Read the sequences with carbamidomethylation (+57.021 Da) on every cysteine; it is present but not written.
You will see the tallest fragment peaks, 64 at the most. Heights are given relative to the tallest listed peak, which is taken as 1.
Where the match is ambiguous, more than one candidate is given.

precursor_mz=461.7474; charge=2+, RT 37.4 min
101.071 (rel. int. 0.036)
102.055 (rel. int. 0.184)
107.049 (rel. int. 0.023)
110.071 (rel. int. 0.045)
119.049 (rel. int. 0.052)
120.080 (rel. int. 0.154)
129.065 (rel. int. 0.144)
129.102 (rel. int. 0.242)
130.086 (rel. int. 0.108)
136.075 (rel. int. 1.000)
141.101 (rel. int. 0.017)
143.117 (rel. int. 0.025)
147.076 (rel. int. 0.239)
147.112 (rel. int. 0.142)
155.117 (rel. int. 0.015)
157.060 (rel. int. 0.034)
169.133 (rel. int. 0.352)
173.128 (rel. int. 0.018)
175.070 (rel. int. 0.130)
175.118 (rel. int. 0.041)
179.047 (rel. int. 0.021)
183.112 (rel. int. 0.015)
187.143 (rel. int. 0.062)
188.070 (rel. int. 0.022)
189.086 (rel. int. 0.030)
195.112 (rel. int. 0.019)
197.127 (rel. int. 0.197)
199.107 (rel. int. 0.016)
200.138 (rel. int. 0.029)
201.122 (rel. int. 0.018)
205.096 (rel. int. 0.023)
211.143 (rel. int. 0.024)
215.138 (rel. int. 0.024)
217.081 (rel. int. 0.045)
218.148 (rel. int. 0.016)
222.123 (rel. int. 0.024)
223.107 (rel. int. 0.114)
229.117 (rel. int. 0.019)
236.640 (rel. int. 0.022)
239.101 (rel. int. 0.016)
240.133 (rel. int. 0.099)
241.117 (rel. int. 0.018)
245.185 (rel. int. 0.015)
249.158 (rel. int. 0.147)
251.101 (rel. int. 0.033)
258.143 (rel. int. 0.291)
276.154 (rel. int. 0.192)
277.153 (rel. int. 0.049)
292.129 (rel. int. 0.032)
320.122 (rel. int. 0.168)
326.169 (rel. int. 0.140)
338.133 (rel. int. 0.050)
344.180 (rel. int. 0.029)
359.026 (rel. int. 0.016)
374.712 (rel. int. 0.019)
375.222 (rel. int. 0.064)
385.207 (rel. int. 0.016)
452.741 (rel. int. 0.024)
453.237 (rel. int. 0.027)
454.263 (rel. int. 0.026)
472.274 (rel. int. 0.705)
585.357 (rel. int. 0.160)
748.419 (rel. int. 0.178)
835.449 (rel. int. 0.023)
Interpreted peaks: 147.112 = y1, 276.154 = y2, 375.222 = y3, 472.274 = y4, 236.640 = y4^2, 585.357 = y5, 748.419 = y6, 374.712 = y6^2, 835.449 = y7, 175.070 = b2, 338.133 = b3, 129.102 = y1-H2O, 130.086 = y1-NH3, 258.143 = y2-H2O, 454.263 = y4-H2O, 157.060 = b2-H2O, 320.122 = b3-H2O, 147.076 = a2, 452.741 = p-H2O^2, 169.133 = PV-CO internal, 197.127 = PV internal, 201.122 = VE-CO internal, 211.143 = IP internal, 223.107 = SY-CO internal, 229.117 = VE internal, 249.158 = YI-CO internal, 251.101 = SY internal, 277.153 = YI internal, 326.169 = PVE internal, 102.055 = Imm-E, 136.075 = Imm-Y
Best hit: SSYIPVEK
Match confidence: firm
Other possibilities: none in contention
Calculated monoisotopic mass: 921.4807 Da; Share of listed intensity explained: 81%; Bond coverage: 7 of 7; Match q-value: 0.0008; Taxon: Brugia malayi; Neutral mass: 921.480 Da; Termini: one end was not made by the enzyme

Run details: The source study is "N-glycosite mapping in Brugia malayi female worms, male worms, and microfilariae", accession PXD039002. The biological source of the sample is Brugia malayi. Proteolysis: trypsin. Which instrument and fragmentation? Q Exactive and HCD.